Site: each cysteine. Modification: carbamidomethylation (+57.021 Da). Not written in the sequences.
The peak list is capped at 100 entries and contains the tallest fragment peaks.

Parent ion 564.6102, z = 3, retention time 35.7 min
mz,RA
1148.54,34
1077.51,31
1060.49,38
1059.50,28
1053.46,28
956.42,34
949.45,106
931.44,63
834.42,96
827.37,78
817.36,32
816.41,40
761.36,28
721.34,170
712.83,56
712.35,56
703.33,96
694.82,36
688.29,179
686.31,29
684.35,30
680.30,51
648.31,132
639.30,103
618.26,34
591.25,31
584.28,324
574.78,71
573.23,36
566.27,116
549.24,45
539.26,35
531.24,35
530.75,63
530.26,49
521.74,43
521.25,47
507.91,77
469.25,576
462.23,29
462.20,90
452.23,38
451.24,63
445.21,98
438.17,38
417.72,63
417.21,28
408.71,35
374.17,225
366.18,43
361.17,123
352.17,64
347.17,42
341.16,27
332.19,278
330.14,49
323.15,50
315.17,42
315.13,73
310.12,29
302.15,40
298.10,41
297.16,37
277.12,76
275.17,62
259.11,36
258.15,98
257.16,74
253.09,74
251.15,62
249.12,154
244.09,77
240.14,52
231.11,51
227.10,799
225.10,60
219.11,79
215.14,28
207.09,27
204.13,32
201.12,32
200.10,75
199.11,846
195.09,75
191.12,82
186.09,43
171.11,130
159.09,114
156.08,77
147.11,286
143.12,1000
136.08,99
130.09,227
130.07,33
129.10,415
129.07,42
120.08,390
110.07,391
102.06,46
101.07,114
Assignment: GLPEFAQDLHN[+0.9840]HGQK
Probability correct: 99%
Next best: nothing close
Calculated mass: 1690.8063 Da
Mass error: +1.4 ppm
Intensity explained: 84%
Bonds covered: 13 of 14
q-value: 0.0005
Neutral mass: 1690.809 Da
Order not shown by the fragments: G1-L2
Annotated peaks: 101.07 Q immonium; 102.06 E immonium; 110.07 H immonium; 120.08 F immonium; 129.10 y1-H2O; 130.09 y1-NH3; 143.12 a2; 147.11 y1; 171.11 b2; 186.09 internal GQ; 191.12 internal FA-CO; 195.09 internal HG; 199.11 internal PE-CO; 200.10 internal AQ; 219.11 internal FA; 225.10 internal HN[+0.9840]-CO; 227.10 internal PE; 244.09 internal QD; 249.12 internal EF-CO; 251.15 internal LH; 253.09 internal HN[+0.9840]; 257.16 y2-H2O; 258.15 y2-NH3; 259.11 internal EF-H2O; 275.17 y2; 277.12 internal EF; 310.12 internal N[+0.9840]HG; 315.13 internal AQD; 315.17 y3-NH3; 323.15 internal HGQ; 332.19 y3; 347.17 internal FAQ; 361.17 y6^2+; 366.18 internal DLH; 374.17 internal PEF; 417.72 y7^2+; 438.17 internal N[+0.9840]HGQ; 445.21 internal PEFA; 451.24 y4-H2O; 452.23 y4-NH3; 462.20 internal FAQD; 469.25 y4; 507.91 y13^3+; 530.26 y9-H2O^2+; 530.75 y9-NH3^2+; 539.26 y9^2+; 574.78 y10^2+; 584.28 y5; 639.30 y11-H2O^2+; 648.31 y11^2+; 688.29 internal PEFAQD; 712.83 y12^2+; 721.34 y6; 761.36 y13^2+; 834.42 y7; 931.44 y8-H2O; 949.45 y8; 1059.50 y9-H2O; 1060.49 y9-NH3; 1077.51 y9; 1148.54 y10

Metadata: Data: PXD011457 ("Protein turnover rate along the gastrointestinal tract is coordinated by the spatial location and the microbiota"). The biological material was derived from Mus musculus. Experimental condition: fraction: SAX fraction pH 3. The digest was prepared with trypsin. The spectra were recorded with HCD fragmentation.